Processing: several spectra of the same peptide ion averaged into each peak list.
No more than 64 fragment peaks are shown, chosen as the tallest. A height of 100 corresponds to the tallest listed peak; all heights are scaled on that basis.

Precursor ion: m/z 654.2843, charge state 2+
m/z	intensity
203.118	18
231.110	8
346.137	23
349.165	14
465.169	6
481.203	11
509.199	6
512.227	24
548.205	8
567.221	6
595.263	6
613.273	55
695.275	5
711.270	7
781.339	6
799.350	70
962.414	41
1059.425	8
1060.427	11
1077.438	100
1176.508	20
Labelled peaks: y3 349.17; y4 512.23; y5 613.27; y6 799.35; y7 962.41; y8 1077.44; y9 1176.51; b2 231.11; b3 346.14; b4 509.20; b5 695.28; y5-H2O 595.26; y6-H2O 781.34; y8-H2O 1059.43; a2 203.12; a4 481.20; internal-DYW 465.17
Best candidate: MVDYWTYDSK
Est. probability: 0.99
Modifications: none | Elemental formula: C60H82N12O19S | Calculated mass: 1306.5540 Da | Share of listed intensity explained: 93% | Residues the ladder does not order: D8-K10

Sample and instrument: This one is from Zea mays. The experiment used CID for fragmentation.